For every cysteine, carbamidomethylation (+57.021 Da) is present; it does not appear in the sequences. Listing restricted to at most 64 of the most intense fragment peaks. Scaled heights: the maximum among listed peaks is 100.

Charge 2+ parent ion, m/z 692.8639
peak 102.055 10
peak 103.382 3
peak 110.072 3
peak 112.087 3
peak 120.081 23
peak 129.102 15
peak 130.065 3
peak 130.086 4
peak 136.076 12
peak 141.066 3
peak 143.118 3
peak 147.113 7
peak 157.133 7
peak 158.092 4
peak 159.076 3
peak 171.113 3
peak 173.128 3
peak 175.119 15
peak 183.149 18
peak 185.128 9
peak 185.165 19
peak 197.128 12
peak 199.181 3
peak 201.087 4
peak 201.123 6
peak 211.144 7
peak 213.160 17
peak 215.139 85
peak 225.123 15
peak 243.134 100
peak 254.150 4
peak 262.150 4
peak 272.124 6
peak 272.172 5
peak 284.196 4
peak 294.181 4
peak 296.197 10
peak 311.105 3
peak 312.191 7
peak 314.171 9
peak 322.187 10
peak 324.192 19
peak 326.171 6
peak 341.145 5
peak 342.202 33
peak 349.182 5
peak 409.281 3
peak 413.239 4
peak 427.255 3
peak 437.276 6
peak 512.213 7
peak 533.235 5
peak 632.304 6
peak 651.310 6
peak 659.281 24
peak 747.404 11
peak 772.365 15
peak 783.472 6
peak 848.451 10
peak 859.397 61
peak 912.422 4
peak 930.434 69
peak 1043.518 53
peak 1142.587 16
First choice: ELVLASLFM[Dioxidation]SSR (highly likely, 90%)
Calculated mass: 1383.7068 Da
Backbone bonds with an ion: 10 of 11
From protein: D-3-phosphoglycerate dehydrogenase (Cthe_3035, A3DJV2)
Position in protein: 89-100
Observed mass: 1383.713 Da
Residues whose order the peaks leave open: E1-L2
Fragment annotation:
mz,ion
102.06,a1
112.09,immonium R-NH3
120.08,immonium F
141.07,int AS-H2O
157.13,int LA-CO
158.09,y1-NH3
159.08,int AS
173.13,int SL-CO
175.12,y1
185.13,int LA
185.17,int LV-CO
201.12,int SL
213.16,int LV
215.14,a2
225.12,b2-H2O
243.13,b2
262.15,y2
284.20,int VLA
311.11,int FM[Dioxidation]
324.19,b3-H2O
342.20,b3
349.18,y3
437.28,b4-H2O
512.21,y4
659.28,y5
772.37,y6
859.40,y7
912.42,y8-H2O
930.43,y8
1043.52,y9
1142.59,y10

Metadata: Conditions of this sample: organism: SEM1b microbial consortium (Ruminiclostridium thermocellum, Coprothermobacter proteolyticus, Methanothermobacter thermautotrophicus and others); material: cells from culture; medium: spruce cellulose medium; time: 23 h. Proteins were digested with trypsin. For these measurements the instrument was Q Exactive and fragmentation was done by HCD.